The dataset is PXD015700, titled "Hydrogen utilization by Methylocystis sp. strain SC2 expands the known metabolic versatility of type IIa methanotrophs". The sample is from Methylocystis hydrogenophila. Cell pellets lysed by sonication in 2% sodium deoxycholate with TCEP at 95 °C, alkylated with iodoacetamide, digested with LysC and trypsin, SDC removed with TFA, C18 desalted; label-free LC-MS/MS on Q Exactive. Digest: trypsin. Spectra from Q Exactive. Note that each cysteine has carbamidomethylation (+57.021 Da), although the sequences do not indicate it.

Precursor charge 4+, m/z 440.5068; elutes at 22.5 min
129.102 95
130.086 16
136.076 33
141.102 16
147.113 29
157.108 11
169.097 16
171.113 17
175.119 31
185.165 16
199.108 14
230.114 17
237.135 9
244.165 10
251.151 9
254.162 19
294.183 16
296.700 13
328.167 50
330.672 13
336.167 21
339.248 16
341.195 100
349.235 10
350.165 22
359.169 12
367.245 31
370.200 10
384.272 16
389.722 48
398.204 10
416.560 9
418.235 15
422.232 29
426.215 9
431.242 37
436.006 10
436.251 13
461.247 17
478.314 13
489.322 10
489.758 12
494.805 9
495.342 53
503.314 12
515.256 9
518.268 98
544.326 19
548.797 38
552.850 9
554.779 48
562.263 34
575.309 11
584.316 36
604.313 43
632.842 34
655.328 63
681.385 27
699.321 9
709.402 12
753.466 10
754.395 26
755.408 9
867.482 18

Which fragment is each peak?
175.119 (y1), 461.247 (y4), 518.268 (y5), 655.328 (y6), 328.167 (y6^2), 754.395 (y7), 867.482 (y8), 548.797 (y10^2), 584.316 (y11^2), 632.842 (y12^2), 422.232 (y12^3), 254.162 (b2), 367.245 (b3), 495.342 (b4), 296.700 (b5^2), 503.314 (b9^2), 552.850 (b10^2), 157.108 (y1-18), 489.758 (y9-17^2), 575.309 (y11-18^2), 237.135 (b2-17), 349.235 (b3-18), 478.314 (b4-17), 494.805 (b9-17^2), 339.248 (a3), 436.006 (precursor-18^4), 436.251 (precursor-17^4), 141.102 (PA-28 internal), 169.097 (PA internal), 230.114 (TQ internal), 398.204 (PATQ internal)

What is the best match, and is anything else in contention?
RPLKPATQLVHGGTQR
Confidence: 99%

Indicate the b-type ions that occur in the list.
b2, b3, b4, b5, b9 and b10.

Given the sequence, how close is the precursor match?
The calculated m/z comes out at 440.5076, for an error of -1.8 ppm.

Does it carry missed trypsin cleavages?
No, none.

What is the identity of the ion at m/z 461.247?
m/z 461.247 is labelled y4, which refers to the last 4 residues (GTQR), charge 1+.